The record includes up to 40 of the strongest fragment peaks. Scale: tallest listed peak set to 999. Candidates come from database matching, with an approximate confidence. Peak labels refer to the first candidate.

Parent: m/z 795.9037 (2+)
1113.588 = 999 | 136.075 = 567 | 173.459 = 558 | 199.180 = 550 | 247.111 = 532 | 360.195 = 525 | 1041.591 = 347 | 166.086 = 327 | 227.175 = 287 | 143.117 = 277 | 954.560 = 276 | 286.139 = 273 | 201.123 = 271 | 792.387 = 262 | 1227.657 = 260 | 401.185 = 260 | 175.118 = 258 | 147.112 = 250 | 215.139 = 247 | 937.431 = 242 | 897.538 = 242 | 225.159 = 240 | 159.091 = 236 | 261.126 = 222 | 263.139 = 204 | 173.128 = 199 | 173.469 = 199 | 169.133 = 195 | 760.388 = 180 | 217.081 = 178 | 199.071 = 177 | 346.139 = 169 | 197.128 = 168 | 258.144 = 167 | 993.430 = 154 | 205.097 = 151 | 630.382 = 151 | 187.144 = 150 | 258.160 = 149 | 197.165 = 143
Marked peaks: 147.11: y1, 630.38: y5, 897.54: y8, 954.56: y9, 1041.59: y10, 1227.66: y12, 217.08: b2, 258.14: y2-H2O, 199.07: b2-H2O, 346.14: b3-H2O
Proposed sequence: DTFGESGPAVQLLEK (prob. 99%)
Formula: C70H111N17O25 | Precursor mass error: -0.5 ppm | Explained intensity: 20% | Cleavages seen: 7 of 14 | Measured neutral mass: 1589.793 Da | Order not shown by the fragments: D1-T2, G4-E5, P8-V10, Q11-E14

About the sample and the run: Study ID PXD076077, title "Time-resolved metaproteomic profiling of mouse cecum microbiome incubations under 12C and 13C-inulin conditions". Cecal microbial cells incubated anaerobically at 37 °C in 10-fold diluted Gifu medium with 4 g/l inulin or U-13C-inulin; proteins trypsin-digested; label-free DDA LC-MS/MS on Orbitrap Fusion. Proteins were subjected to digestion with trypsin. Mass spectrometer: Orbitrap Fusion. Fragmentation method: HCD.